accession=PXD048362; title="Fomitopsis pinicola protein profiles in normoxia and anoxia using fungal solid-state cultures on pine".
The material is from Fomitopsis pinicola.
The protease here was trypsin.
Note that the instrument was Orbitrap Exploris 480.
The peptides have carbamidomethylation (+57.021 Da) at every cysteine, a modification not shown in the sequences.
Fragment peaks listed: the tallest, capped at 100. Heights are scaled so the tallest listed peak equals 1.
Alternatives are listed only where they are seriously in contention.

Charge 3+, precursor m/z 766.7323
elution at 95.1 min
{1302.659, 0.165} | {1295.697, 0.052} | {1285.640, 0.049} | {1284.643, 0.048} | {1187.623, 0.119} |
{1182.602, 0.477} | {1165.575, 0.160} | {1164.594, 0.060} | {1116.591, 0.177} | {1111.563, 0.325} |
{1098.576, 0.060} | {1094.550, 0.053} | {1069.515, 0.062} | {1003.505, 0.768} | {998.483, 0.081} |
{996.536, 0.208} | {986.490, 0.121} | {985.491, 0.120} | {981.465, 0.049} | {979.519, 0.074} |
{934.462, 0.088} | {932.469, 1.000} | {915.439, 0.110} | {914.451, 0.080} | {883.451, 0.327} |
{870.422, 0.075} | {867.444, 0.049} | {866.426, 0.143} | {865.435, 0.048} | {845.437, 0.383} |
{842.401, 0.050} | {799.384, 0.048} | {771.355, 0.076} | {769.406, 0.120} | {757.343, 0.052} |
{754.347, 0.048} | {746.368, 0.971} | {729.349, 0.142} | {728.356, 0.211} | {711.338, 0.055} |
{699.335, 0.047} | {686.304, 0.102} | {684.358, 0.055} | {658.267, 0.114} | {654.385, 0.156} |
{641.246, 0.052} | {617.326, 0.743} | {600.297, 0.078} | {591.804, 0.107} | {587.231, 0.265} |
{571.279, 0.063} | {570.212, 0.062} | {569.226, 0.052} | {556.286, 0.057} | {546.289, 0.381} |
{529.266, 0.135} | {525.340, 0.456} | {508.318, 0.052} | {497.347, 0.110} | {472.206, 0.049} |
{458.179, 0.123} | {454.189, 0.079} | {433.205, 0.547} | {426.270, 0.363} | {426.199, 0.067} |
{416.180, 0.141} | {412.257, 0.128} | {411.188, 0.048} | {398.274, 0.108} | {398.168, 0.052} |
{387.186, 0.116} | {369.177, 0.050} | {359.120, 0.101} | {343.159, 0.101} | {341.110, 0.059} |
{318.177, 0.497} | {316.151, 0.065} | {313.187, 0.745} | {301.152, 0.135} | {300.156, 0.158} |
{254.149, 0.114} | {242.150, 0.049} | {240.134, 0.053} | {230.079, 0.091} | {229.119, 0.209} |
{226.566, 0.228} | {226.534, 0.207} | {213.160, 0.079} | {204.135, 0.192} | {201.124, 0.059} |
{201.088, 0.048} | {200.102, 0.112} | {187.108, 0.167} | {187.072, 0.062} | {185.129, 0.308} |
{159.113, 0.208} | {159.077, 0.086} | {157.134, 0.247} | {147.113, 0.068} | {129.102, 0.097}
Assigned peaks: 147.113 -> y1 +K, 204.135 -> y2 +G, 318.177 -> y3 +N, 433.205 -> y4 +D, 546.289 -> y5 +L, 617.326 -> y6 +A, 746.368 -> y7 +E, 845.437 -> y8 +V, 932.469 -> y9 +S, 1003.505 -> y10 +A, 1116.591 -> y11 +L, 1187.623 -> y12 +A, 1302.659 -> y13 +D, 185.129 -> b2 +LA, 313.187 -> b3 +Q, 426.270 -> b4 +L, 525.340 -> b5 +V, 654.385 -> b6 +E, 769.406 -> b7 +D, 883.451 -> b8 +N, 996.536 -> b9 +I, 1111.563 -> b10 +D, 1182.602 -> b11 +A, 1295.697 -> b12 +L, 129.102 -> y1-H2O, 187.108 -> y2-NH3, 301.152 -> y3-NH3, 416.180 -> y4-NH3, 529.266 -> y5-NH3, 600.297 -> y6-NH3, 728.356 -> y7-H2O, 914.451 -> y9-H2O, 915.439 -> y9-NH3, 985.491 -> y10-H2O, 1098.576 -> y11-H2O, 1284.643 -> y13-H2O, 508.318 -> b5-NH3, 865.435 -> b8-H2O, 866.426 -> b8-NH3, 979.519 -> b9-NH3, 1164.594 -> b11-H2O, 1165.575 -> b11-NH3, 157.134 -> a2, 398.274 -> a4, 497.347 -> a5, 159.077 -> int. AS, 187.072 -> int. DA, 200.102 -> int. AQ, 201.088 -> int. EA, 201.124 -> int. VE-CO, 213.160 -> int. LV, 229.119 -> int. VE, 230.079 -> int. DN, 242.150 -> int. QL, 300.156 -> int. IDA, 316.151 -> int. SVE, 341.110 -> int. EDN-H2O, 343.159 -> int. DNI, 359.120 -> int. EDN, 387.186 -> int. ASVE, 412.257 -> int. AQLV, 472.206 -> int. EDNI, 986.490 -> y10-H2O isotope, 1285.640 -> y13-H2O isotope
Likeliest peptide: LAQLVEDNIDALASVEALDNGK, probability 99%
Modifications: none; Precursor mass error: +0.0 ppm; Backbone bonds with an ion: 20 of 21; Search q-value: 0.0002; Neutral mass: 2297.175 Da